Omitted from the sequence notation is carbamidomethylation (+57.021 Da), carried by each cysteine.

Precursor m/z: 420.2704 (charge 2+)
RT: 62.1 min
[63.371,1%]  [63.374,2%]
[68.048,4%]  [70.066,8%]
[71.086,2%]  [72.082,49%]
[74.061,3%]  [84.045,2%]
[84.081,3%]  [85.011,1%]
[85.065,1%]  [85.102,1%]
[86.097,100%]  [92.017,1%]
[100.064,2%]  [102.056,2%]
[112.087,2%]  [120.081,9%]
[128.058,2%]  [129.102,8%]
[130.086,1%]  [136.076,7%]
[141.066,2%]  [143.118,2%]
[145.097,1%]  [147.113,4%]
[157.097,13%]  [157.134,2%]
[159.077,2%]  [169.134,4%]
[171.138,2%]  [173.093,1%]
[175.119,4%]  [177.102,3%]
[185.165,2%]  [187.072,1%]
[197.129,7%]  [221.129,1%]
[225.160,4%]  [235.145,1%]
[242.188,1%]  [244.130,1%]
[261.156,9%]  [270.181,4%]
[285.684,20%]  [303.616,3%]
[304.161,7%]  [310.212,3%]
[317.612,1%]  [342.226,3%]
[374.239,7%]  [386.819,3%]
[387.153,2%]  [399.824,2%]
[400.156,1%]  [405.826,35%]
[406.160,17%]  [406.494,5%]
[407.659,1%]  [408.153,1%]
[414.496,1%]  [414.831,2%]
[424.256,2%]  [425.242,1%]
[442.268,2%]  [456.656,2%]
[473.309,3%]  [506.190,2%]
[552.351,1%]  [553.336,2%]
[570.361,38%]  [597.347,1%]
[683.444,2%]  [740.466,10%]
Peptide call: VGLPVINK
Estimated probability: 0.99
PTMs: none
Molecular formula: C39H70N10O10
Precursor mass error: -1.7 ppm
Backbone bonds with an ion: 7 of 7
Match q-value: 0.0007
Species: Pristionchus pacificus
Observed mass: 838.526 Da
Residues whose order the peaks leave open: none
Explained peaks: 147.113 y(1); 261.156 y(2); 374.239 y(3); 473.309 y(4); 570.361 y(5); 285.684 y(5)²⁺; 683.444 y(6); 342.226 y(6)²⁺; 740.466 y(7); 157.097 b(2); 270.181 b(3); 130.086 y(1)-NH3; 244.130 y(2)-NH3; 553.336 y(5)-NH3; 129.102 a(2); 242.188 a(3); 169.134 int PV-CO; 197.129 int PV; 310.212 int LPV; 424.256 int PVIN; 70.066 P immonium; 72.082 V immonium; 84.081 K-NH3 immonium; 86.097 L/I immonium

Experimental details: The study covers Caenorhabditis briggsae and Pristionchus pacificus. The sample: material: whole animals (gravid adults); genotype: wild type; treatment: IgG control (rabbit IgG); time: adult; extract: immunoprecipitation. Protein cleavage by trypsin. The spectra come from Q Exactive Plus, and fragmentation was by HCD.